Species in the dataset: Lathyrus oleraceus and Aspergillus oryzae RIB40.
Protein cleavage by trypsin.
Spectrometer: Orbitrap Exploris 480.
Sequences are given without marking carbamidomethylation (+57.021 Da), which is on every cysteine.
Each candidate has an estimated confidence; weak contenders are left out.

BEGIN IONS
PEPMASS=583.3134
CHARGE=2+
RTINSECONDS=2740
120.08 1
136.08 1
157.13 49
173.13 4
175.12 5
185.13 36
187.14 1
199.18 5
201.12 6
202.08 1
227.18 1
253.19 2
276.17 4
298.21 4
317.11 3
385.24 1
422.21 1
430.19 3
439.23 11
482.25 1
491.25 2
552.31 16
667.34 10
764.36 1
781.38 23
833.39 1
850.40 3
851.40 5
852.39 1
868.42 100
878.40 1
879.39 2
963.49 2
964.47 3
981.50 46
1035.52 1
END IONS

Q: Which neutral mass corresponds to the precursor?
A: It comes to 1164.612 Da, via (m/z − 1.00728) × 2.

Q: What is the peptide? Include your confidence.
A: ALISNDIYTR
How sure: very strong

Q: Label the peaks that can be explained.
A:
- 868.42: y7
- 157.13: a2
- 981.50: y8
- 185.13: b2
- 781.38: y6
- 552.31: y4
- 439.23: y3
- 667.34: y5
- 201.12: internal IS
- 175.12: y1
- 199.18: internal LI-CO
- 851.40: y7-NH3
- 173.13: internal IS-CO
- 276.17: y2
- 298.21: b3
- 850.40: y7-H2O
- 964.47: y8-NH3
- 317.11: internal SND
- 430.19: internal ISND
- 963.49: y8-H2O
- 491.25: y8^2
- 422.21: y3-NH3
- 482.25: y8-H2O^2
- 764.36: y6-NH3
- 227.18: internal LI
- 202.08: internal SN
- 136.08: immonium Y
- 385.24: b4

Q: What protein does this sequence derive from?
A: DNA, SC023 (AO090023000900, Q2UGB8, Aspergillus oryzae), residues 100 to 109.

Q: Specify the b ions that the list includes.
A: b2, b3 and b4.